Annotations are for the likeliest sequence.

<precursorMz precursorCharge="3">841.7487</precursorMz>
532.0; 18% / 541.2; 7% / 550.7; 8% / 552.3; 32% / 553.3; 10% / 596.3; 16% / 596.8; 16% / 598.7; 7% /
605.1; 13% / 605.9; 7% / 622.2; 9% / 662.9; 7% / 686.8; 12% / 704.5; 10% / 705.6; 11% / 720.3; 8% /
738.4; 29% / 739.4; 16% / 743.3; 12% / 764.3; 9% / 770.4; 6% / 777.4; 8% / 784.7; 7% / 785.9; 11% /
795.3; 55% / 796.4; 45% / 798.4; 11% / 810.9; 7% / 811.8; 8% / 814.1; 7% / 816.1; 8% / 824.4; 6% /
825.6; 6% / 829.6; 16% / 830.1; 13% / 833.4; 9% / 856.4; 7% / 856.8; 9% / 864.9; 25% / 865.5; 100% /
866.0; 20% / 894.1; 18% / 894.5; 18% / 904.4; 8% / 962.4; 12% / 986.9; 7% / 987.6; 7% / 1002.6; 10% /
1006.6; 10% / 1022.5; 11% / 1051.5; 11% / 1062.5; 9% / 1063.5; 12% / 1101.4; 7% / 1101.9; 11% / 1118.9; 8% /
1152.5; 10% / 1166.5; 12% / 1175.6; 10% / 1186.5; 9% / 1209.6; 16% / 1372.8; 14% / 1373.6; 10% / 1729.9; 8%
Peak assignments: {"y4": 552.3, "y6": 738.4, "y7": 795.3, "y8": 894.5, "y9": 1022.5, "b4": 704.5, "b5": 833.4, "b7": 1062.5, "b7(2+)": 532.0, "b8": 1209.6, "b9": 1372.8, "b9(2+)": 686.8, "b12(2+)": 864.9, "b17(2+)": 1101.9, "b18(2+)": 1175.6, "y6-H2O": 720.3, "y7-H2O": 777.4, "y4 isotope": 553.3, "y6 isotope": 739.4}
Suggested sequence: [TMTpro]-GTLQEQTFYEQVGGEETFR - 0.99
Modified residues: a TMTpro tag on the N-terminus; Elemental formula: C105[13C]7H168N26[15N]2O38; Precursor mass error: -0.3 ppm; Matched intensity: 36%; Bonds covered: 12 of 18; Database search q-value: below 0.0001; Protein match: Hemoglobin-like protein HbO (KY5_2813, A0A291Q7Y6); Residues: 10-28; Residues the ladder does not order: G1-Q4, Q6-T7, G14-E15, E16-T17

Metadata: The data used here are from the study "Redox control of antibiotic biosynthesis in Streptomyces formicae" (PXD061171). The sample under study is from Streptomyces formicae. Digestion protease: trypsin. For these measurements the instrument was Orbitrap Eclipse and fragmentation was done by CID. Low-resolution MS/MS; allow 0.5 m/z on fragment masses.